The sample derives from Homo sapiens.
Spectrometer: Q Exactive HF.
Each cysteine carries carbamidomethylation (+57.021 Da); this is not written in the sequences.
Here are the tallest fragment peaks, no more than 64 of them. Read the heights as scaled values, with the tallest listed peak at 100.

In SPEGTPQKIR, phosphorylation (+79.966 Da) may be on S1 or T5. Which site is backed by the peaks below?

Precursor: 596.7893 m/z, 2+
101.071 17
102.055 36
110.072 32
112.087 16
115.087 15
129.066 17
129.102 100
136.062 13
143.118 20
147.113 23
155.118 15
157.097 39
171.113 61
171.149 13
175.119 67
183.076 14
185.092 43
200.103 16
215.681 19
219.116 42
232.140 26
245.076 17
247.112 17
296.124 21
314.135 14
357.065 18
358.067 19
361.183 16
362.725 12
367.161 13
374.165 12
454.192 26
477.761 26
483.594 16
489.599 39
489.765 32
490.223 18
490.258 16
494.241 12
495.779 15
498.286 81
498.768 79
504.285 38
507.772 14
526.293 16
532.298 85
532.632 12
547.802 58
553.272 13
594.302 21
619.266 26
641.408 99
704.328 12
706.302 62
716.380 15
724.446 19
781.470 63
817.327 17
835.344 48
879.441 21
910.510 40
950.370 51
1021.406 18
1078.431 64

b_2 at 185.092, b_3 at 314.135 and y_7 at 879.441 can be matched with the modification on T5, but not with it on S1. The modification resides on T5; written in full, SPEGT[+79.9663]PQKIR.

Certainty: secure
Interpreted peaks: y_5 = 641.408, y_1 = 175.119, y_7-98 = 781.470, precursor-98^2 = 547.802, b_2 = 185.092, y_8-98 = 910.510, a_2 = 157.097, y_9-98^2 = 504.285, imm. E = 102.055, b_5-98 = 454.192, b_3-18 = 296.124, y_7 = 879.441, y_6-98 = 724.446, imm. Q = 101.071, imm. R-17 = 112.087, b_3 = 314.135, y_9^2 = 553.272, y_6-98^2 = 362.725